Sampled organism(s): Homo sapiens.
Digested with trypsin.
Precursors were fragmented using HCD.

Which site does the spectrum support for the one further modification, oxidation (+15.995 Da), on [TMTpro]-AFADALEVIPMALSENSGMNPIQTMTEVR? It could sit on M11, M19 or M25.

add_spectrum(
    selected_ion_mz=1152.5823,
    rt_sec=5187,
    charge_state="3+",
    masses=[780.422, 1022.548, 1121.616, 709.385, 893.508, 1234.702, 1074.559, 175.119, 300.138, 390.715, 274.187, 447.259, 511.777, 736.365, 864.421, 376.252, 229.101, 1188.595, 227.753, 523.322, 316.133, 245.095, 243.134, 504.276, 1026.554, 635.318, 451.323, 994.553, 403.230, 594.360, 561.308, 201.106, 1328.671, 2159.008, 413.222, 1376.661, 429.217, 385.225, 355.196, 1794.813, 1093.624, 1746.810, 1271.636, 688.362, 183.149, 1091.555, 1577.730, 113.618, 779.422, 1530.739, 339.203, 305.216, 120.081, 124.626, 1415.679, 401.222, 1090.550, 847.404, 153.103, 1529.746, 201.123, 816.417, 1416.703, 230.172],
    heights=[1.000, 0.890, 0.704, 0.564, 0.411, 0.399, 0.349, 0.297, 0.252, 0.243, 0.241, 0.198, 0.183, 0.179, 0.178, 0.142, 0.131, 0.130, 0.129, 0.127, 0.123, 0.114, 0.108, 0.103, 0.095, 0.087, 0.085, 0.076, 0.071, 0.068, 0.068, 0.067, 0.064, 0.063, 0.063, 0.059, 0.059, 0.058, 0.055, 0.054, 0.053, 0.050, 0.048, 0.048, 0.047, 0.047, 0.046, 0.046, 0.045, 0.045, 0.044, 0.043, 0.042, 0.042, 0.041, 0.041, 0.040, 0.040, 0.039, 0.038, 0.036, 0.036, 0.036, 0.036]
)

Compatible with y12 at 1376.661 and y14 at 1577.730: M11. Not compatible: M19. y6 at 736.365, y7 at 864.421 and y9 at 1074.559 can be matched with the modification on M11, but not with it on M25. M11 is the site: [TMTpro]-AFADALEVIPM[Oxidation]ALSENSGMNPIQTMTEVR.

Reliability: almost certain, 98%
Assigned peaks: imm(F) (120.08) | y1 (175.12) | internal LS (201.12) | internal LE (243.13) | internal PM[Oxidation] (245.10) | y2 (274.19) | whole tag (305.22) | internal PM[Oxidation]A (316.13) | internal PIQ (339.20) | b1 (376.25) | y3 (403.23) | internal IPM[Oxidation]A (429.22) | y4 (504.28) | b2 (523.32) | b3 (594.36) | y5 (635.32) | b4 (709.39) | y6 (736.37) | b5 (780.42) | y7-NH3 (847.40) | y7 (864.42) | b6 (893.51) | a7 (994.55) | b7 (1022.55) | y9 (1074.56) | a8 (1093.62) | b8 (1121.62) | y10 (1188.60) | b9 (1234.70) | y12 (1376.66) | y14 (1577.73)